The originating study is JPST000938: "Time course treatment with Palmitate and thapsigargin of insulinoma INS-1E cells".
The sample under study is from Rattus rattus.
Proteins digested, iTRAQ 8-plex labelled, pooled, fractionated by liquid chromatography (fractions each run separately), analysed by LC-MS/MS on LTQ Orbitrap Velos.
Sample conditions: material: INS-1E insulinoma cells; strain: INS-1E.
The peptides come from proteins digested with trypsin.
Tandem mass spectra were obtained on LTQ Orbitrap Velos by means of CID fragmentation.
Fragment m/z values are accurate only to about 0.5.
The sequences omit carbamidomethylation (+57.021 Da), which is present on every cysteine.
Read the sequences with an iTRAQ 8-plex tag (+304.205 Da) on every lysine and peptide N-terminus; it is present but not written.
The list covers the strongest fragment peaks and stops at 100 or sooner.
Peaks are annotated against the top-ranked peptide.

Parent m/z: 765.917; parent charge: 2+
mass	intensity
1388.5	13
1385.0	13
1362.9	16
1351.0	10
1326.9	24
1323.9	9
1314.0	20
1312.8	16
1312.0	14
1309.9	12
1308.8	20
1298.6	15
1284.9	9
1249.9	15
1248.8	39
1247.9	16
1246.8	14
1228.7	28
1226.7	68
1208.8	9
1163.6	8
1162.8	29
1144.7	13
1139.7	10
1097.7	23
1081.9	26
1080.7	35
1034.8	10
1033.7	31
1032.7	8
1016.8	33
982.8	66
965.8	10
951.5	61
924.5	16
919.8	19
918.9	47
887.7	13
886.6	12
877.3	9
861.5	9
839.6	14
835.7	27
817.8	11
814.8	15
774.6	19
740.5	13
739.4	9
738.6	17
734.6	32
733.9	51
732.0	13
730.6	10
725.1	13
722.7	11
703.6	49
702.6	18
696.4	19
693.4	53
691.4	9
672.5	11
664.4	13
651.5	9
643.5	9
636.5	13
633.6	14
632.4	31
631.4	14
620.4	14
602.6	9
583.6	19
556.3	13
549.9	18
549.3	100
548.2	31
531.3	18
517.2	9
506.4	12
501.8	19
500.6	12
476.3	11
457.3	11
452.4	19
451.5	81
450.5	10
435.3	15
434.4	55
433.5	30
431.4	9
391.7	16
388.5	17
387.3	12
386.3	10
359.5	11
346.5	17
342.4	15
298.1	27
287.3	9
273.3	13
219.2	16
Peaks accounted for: 451.5 y1, 693.4 y3, 835.7 y5, 982.8 y6, 1097.7 y7, 434.4 b1, 696.4 b3, 951.5 b6, 1080.7 b7, 433.5 y1-H2O, 531.3 b2-H2O, 549.3 y7^2+ or b2, 435.3 b1 13C, 452.4 y1 13C, 1081.9 b7 13C
Candidate: EDM[+15.9949]AALEK [99%]
Modifications: oxidation on M3
Monoisotopic mass: 1529.8221 Da
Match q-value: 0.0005
Neutral mass: 1529.819 Da
Order not shown by the fragments: none